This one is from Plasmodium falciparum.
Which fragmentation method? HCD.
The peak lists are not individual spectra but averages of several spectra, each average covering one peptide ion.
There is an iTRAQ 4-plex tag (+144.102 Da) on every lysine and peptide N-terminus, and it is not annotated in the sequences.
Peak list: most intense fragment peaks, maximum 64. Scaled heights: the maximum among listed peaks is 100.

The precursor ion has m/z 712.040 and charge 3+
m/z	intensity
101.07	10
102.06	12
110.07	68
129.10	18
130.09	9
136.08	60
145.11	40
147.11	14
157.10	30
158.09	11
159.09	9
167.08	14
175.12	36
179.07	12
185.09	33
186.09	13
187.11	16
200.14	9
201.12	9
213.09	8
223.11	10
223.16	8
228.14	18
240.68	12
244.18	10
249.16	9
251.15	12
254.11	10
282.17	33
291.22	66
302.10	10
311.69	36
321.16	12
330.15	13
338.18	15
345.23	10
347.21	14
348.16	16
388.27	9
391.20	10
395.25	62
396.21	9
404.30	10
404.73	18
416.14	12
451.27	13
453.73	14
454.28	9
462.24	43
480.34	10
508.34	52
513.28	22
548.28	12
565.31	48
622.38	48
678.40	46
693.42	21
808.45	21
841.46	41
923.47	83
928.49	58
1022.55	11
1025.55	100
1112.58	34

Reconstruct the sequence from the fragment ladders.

With a charge of 3+, the precursor at m/z 712.040 amounts to 2133.098 Da as a neutral molecule.

y series read C-terminus first; origin at water plus a proton (19.018):
y1 175.12: +156.10 = R
y2 338.18: +163.06 = Y
y3 451.27: +113.09 = L/I
y4 565.31: +114.04 = N
y5 678.40: +113.09 = L/I
y6 841.46: +163.06 = Y
y7 928.49: +87.03 = S
y8 1025.55: +97.06 = P
y9 1112.58: +87.03 = S
Last y ion to MH+: 1021.53 = an unassigned stretch

b series, read from the N-terminus, beginning at a proton (1.007):
b1 282.17: +281.16 = H with the terminal +144.10
b2 395.25: +113.08 = L/I
b3 508.34: +113.09 = L/I
b4 622.38: +114.04 = N
b5 693.42: +71.04 = A
b6 808.45: +115.03 = D
b7 923.47: +115.02 = D
b8 1022.55: +99.08 = V

Calculated mass 2133.098 Da; matched peptide HLINADDVSPSYINLYR. Telling L from I takes more than these masses.

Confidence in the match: very strong, 99%
Assigned peaks:
mz,ion
110.07,imm. H
136.08,imm. Y
145.11,cleaved tag
157.10,SP-CO internal
158.09,y1-NH3
167.08,SP-H2O internal
175.12,y1
185.09,SP internal
186.09,NA internal
187.11,VS internal
200.14,IN-CO internal
228.14,IN internal
282.17,b1
302.10,ADD internal
311.69,b4^2+
321.16,y2-NH3
330.15,PSY-H2O internal
338.18,y2
347.21,b5^2+
348.16,PSY internal
391.20,YIN internal
395.25,b2
396.21,b6-NH3^2+
404.73,b6^2+
416.14,NADD internal
451.27,y3
453.73,b7-NH3^2+
462.24,b7^2+
480.34,a3
508.34,b3
513.28,y8^2+
548.28,y4-NH3
565.31,y4
622.38,b4
678.40,y5
693.42,b5
808.45,b6
841.46,y6
923.47,b7
928.49,y7
1022.55,b8
1025.55,y8
1112.58,y9